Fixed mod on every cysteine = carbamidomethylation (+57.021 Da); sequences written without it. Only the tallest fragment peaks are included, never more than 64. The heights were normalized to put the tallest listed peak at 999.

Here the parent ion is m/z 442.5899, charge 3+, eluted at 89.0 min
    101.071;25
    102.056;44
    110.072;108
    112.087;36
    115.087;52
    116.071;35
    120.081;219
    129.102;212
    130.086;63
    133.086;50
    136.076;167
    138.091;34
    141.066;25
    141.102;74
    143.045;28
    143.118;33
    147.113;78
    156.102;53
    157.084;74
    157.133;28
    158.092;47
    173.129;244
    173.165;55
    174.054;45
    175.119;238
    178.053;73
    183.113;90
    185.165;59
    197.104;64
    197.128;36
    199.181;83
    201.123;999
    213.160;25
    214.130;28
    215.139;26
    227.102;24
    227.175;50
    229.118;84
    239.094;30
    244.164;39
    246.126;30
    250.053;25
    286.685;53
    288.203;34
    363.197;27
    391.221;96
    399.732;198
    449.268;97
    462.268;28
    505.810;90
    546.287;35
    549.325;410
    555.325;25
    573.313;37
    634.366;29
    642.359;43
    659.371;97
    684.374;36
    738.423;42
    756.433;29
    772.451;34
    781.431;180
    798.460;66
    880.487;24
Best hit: DLSLVPERLQR 99%
PTMs: none | Calculated monoisotopic mass: 1324.7463 Da | Matched intensity: 51% | Bond coverage: 6 of 10 | Source protein: Tubulin-specific chaperone C (TBCC, Q15814) | Protein positions: 21-31 | Taxon: Homo sapiens | Measured neutral mass: 1324.748 Da
Assignments: a2 = 201.12; y9++ = 549.33; y1 = 175.12; y6++ = 399.73; y6-NH3 = 781.43; y7++ = 449.27; y6-NH3++ = 391.22; y8++ = 505.81; b2 = 229.12; y6 = 798.46; int(LV-CO) = 185.17; y4++ = 286.69; y1-NH3 = 158.09; imm E = 102.06; imm R-NH3 = 112.09; int(VP) = 197.13; y5-NH3 = 684.37; int(LV) = 213.16; imm Q = 101.07; int(PE) = 227.10

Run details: The origin of the sample is Homo sapiens. Digestion was done with trypsin. Fragmentation method: HCD.